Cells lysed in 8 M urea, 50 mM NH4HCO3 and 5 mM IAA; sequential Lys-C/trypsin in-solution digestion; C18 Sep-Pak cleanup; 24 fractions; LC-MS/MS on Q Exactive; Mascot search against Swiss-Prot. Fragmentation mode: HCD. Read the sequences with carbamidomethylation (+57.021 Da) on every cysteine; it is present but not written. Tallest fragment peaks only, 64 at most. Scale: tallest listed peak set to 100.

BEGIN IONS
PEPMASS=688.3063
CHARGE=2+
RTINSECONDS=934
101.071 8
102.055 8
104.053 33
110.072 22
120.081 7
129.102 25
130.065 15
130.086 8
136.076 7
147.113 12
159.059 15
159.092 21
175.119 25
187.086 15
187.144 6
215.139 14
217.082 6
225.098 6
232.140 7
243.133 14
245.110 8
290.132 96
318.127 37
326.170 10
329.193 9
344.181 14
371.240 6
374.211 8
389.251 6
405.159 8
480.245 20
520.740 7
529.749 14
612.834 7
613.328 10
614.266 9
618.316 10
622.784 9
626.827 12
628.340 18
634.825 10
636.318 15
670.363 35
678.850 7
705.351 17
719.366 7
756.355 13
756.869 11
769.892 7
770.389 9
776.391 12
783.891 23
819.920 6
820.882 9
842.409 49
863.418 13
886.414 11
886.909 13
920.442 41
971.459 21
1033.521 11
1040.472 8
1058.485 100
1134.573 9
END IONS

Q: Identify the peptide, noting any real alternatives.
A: MWSEGN(deam)GSHTIR
How sure: confident
Next best: n/a

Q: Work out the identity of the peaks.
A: 102.055: immonium E | 104.053: immonium M | 110.072: immonium H | 159.092: immonium W | 175.119: y1 | 187.144: TI-CO internal | 215.139: TI internal | 217.082: SE internal | 225.098: SH internal | 290.132: a2 | 318.127: b2 | 371.240: y3-H2O | 389.251: y3 | 405.159: b3 | 520.740: y10-H2O(2+) | 529.749: y10(2+) | 614.266: y11-NH3(2+) | 622.784: y11(2+) | 670.363: y6 | 842.409: y8 | 971.459: y9 | 1040.472: y10-H2O | 1058.485: y10

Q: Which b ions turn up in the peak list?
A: b2 and b3.

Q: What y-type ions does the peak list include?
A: y1, y3, y6, y8, y9, y10 and y11.